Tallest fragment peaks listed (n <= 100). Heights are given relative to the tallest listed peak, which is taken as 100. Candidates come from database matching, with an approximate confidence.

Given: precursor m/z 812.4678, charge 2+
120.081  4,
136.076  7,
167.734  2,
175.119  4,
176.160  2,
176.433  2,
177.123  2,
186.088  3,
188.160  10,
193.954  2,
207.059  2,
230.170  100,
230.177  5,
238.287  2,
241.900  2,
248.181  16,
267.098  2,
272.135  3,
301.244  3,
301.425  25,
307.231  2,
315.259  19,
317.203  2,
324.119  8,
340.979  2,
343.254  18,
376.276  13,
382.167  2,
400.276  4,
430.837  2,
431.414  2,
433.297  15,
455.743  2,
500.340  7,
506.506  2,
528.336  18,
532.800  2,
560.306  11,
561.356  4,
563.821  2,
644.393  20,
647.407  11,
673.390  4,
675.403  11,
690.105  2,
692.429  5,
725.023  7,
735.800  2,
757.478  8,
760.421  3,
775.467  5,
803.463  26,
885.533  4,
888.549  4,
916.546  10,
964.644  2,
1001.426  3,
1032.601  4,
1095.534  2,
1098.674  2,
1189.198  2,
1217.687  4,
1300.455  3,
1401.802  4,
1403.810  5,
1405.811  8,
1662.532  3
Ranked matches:
- (tmt)-IGQFQLM(ox)QGK(tmt), probability 0.99
Calculated monoisotopic mass: 1622.9220 Da; Mass error: -0.6 ppm; Intensity explained: 62%; Protein match: Isovaleryl-CoA dehydrogenase, mitochondrial (Ivd, Q9JHI5); Position in protein: 317-326; Species: Mus musculus; Order not shown by the fragments: none
Fragment ions:
- 376.276: y1
- 433.297: y2
- 561.356: y3
- 343.254: b1
- 400.276: b2
- 528.336: b3
- 675.403: b4
- 803.463: b5
- 916.546: b6
- 644.393: y4-CH4SO
- 757.478: y5-CH4SO
- 885.533: y6-CH4SO
- 1032.601: y7-CH4SO
- 1217.687: y9-CH4SO
- 315.259: a1
- 500.340: a3
- 647.407: a4
- 775.467: a5
- 888.549: a6
- 120.081: imm. F
- 230.170: whole tag

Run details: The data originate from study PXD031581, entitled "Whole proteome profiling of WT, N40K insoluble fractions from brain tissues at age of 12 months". Organism(s): Mus musculus. Insoluble proteome of hippocampus from 12-month-old wild-type and N40K transgenic mice (splicing-related Alzheimer's disease model) was profiled to find protein changes in insoluble fractions. Samples were TMT-multiplexed and fractionated by basic pH reverse-phase chromatography before LC-MS/MS. Experimental condition: run type: fraction series; material: hippocampus; time: 12 months of age; extract: RIPA-insoluble fraction (8 M urea, 2% SDS); tmt mix: wild type and N40K transgenic; fraction: 34. Digested with trypsin. Tandem mass spectra were obtained on Q Exactive HF by means of HCD fragmentation.